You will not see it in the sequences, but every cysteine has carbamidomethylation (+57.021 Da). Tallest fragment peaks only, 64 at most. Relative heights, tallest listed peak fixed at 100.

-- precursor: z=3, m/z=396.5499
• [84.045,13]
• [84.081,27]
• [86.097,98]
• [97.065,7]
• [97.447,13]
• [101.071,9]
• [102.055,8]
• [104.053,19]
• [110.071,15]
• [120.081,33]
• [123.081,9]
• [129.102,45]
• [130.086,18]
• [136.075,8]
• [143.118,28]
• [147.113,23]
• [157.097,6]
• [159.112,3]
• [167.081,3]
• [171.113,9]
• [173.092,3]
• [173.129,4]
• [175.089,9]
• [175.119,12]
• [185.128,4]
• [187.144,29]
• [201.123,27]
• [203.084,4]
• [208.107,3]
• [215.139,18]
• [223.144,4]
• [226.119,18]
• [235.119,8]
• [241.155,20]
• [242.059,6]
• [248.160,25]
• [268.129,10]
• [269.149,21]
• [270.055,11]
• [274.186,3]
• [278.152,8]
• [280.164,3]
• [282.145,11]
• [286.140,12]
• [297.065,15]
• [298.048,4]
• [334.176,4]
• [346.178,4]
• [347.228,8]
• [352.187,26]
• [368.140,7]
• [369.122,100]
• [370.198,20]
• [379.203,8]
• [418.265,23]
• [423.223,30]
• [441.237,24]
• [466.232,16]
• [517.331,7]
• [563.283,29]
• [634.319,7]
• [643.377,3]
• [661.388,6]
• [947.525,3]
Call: [+26.0157]-EITALAPSTMK
Probability: 90%
Modifications: an acetaldehyde adduct on the N-terminus; Error: +0.9 ppm; Explained intensity: 49%; Backbone bonds with an ion: 9 of 10; Measured neutral mass: 1186.628 Da; Residues whose order the peaks leave open: E1-I2
What each peak is:
• [84.045,13] immonium E-H2O
• [84.081,27] immonium K-NH3
• [86.097,98] immonium L/I
• [97.065,7] ?
• [97.447,13] ?
• [101.071,9] ?
• [102.055,8] immonium E
• [104.053,19] immonium M
• [110.071,15] ?
• [120.081,33] ?
• [123.081,9] ?
• [129.102,45] y1-H2O
• [130.086,18] y1-NH3
• [136.075,8] ?
• [143.118,28] ?
• [147.113,23] y1
• [157.097,6] ?
• [159.112,3] ?
• [167.081,3] ?
• [171.113,9] ?
• [173.092,3] ?
• [173.129,4] ?
• [175.089,9] ?
• [175.119,12] ?
• [185.128,4] ?
• [187.144,29] ?
• [201.123,27] ?
• [203.084,4] ?
• [208.107,3] ?
• [215.139,18] ?
• [223.144,4] ?
• [226.119,18] ?
• [235.119,8] ?
• [241.155,20] a2
• [242.059,6] ?
• [248.160,25] ?
• [268.129,10] int. PST-H2O
• [269.149,21] b2
• [270.055,11] ?
• [274.186,3] ?
• [278.152,8] y2
• [280.164,3] ?
• [282.145,11] y5++
• [286.140,12] int. PST
• [297.065,15] ?
• [298.048,4] ?
• [334.176,4] ?
• [346.178,4] ?
• [347.228,8] ?
• [352.187,26] b3-H2O
• [368.140,7] ?
• [369.122,100] ?
• [370.198,20] b3
• [379.203,8] y3
• [418.265,23] ?
• [423.223,30] b4-H2O
• [441.237,24] b4
• [466.232,16] y4
• [517.331,7] ?
• [563.283,29] y5
• [634.319,7] y6
• [643.377,3] ?
• [661.388,6] ?
• [947.525,3] ?

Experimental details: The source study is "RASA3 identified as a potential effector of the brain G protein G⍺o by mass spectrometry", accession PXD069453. The sample was sourced from Mus musculus. Sample details: material: whole brain lysate immunoprecipitate; treatment: control IgG IP; extract: gel plug in-gel tryptic digest. Proteins were subjected to digestion with trypsin. The instrument was Q Exactive Plus, and the fragmentation method was HCD.